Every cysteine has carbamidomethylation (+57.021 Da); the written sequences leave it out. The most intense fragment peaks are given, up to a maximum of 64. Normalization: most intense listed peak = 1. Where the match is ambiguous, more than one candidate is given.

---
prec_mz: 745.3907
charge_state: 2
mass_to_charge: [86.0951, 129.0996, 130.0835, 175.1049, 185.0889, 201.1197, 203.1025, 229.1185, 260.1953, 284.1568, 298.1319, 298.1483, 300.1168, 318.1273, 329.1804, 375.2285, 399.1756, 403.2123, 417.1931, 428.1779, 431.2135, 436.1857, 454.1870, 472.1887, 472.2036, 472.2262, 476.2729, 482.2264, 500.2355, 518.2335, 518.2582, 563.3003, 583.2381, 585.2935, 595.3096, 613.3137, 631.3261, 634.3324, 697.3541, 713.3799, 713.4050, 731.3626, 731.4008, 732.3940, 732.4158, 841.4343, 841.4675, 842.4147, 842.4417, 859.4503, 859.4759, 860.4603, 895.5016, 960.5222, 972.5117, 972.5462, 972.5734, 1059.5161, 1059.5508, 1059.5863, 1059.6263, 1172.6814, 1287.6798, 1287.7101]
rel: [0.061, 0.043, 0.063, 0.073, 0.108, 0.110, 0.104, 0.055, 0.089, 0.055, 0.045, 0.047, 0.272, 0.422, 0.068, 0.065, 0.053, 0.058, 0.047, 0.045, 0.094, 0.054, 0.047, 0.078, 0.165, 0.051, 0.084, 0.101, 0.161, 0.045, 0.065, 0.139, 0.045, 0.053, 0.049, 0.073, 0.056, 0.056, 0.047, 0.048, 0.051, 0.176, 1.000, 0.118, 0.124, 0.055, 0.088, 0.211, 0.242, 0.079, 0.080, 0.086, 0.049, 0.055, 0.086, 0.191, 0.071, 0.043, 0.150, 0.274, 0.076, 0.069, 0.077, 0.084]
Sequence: TTDLSIQPASTDLK
Estimated probability: 0.99
Modified residues: none
Formula: C63H108N16O25
Share of listed intensity explained: 58%
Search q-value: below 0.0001
Source protein: Protein AHNAK2 (AHNAK2, Q8IVF2)
Protein's organism: Homo sapiens
Precursor neutral mass: 1488.767 Da
Residues whose order the peaks leave open: L13-K14
Peaks accounted for:
86.0951	imm(L/I)
175.1049	a2
185.0889	b2-H2O
203.1025	b2
229.1185	internal-DL
260.1953	y2
300.1168	b3-H2O
318.1273	b3
329.1804	internal-SIQ
375.2285	y3
431.2135	b4
472.2036	internal-PASTD
476.2729	y4
500.2355	b5-H2O
563.3003	y5
613.3137	b6-H2O
631.3261	b6
634.3324	y6
713.3799	y7-H2O
731.4008	y7
841.4343	y8-H2O
842.4147	y8-NH3
859.4503	y8
860.4603	y8 M+1
972.5462	y9
1059.5508	y10
1287.6798	y12

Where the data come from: The sample was sourced from Homo sapiens. Conditions of this sample: strain: TIG-120; material: dermal fibroblast cells. Digestion enzyme: trypsin. The instrument in this experiment was TripleTOF 5600.